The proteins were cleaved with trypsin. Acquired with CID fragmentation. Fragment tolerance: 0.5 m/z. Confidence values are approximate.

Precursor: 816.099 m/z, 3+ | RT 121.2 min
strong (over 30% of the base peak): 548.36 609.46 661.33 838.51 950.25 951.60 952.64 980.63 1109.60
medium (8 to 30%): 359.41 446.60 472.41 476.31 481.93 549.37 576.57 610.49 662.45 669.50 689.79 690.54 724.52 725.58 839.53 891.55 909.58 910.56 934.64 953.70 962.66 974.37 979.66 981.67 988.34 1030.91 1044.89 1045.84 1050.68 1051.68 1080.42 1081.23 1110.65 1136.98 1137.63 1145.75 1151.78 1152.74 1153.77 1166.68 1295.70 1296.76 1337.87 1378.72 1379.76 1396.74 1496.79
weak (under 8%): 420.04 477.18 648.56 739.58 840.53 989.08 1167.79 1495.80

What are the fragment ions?
951.60 y8; 838.51 y7; 952.64 y8 13C; 1109.60 b9; 661.33 b5; 548.36 b4; 950.25 y17++; 609.46 y5; 980.63 b8; 1044.89 b18++; 1050.68 y9; 988.34 b17++; 839.53 y7 13C; 724.52 y6; 1110.65 b9 13C; 909.58 b7; 1151.78 y10; 981.67 b8 13C; 1295.70 b11; 359.41 y3; 1166.68 b10; 576.57 y10++; 669.50 y12++; 1152.74 y10 13C; 662.45 b5 13C; 472.41 y4; 910.56 b7 13C; 1378.72 b12-H2O; 1051.68 y9 13C; 1337.87 y12; 476.31 y8++; 1396.74 b12; 891.55 b7-H2O; 962.66 b8-H2O; 1379.76 b12-H2O 13C; 549.37 b4 13C; 1296.76 b11 13C; 1145.75 y20++; 610.49 y5 13C; 1167.79 b10 13C; 648.56 b11++; 1495.80 b13; 420.04 y7++; 739.58 b13-H2O++

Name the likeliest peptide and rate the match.
RIYDIFTAEGETVLNDHIALR
Certainty: 0.99

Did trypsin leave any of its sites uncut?
1 (after R1).